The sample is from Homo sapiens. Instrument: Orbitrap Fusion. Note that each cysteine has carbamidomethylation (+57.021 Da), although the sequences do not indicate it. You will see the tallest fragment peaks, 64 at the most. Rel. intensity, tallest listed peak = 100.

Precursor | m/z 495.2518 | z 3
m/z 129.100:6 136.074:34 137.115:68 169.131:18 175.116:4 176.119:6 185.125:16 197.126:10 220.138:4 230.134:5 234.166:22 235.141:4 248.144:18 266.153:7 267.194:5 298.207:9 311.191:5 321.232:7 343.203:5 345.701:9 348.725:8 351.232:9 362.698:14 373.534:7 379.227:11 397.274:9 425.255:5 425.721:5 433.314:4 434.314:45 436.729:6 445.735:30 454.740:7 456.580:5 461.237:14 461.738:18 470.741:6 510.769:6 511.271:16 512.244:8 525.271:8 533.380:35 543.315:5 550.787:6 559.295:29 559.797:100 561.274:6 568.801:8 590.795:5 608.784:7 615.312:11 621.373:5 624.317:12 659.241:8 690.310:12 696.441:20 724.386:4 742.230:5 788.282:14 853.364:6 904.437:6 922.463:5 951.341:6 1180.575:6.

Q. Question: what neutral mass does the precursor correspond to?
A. The m/z less the proton mass (1.00728), all multiplied by 3, is 1482.734 Da.

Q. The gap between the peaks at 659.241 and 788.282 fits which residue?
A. That is a gap of 129.041, so it matches glutamate (E) (residue mass 129.043).

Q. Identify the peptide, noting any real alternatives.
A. K(+8)PS(ph)EEEYVIR(+10)K(+8)
Match confidence: 99%

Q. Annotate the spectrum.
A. 321.232 (y2), 434.314 (y3), 533.380 (y4), 267.194 (y4²⁺), 696.441 (y5), 348.725 (y5²⁺), 234.166 (b2), 659.241 (b5), 788.282 (b6), 951.341 (b7), 137.115 (y1-H2O), 561.274 (b5-H3PO4), 690.310 (b6-H3PO4), 853.364 (b7-H3PO4), 136.074 (immonium Y)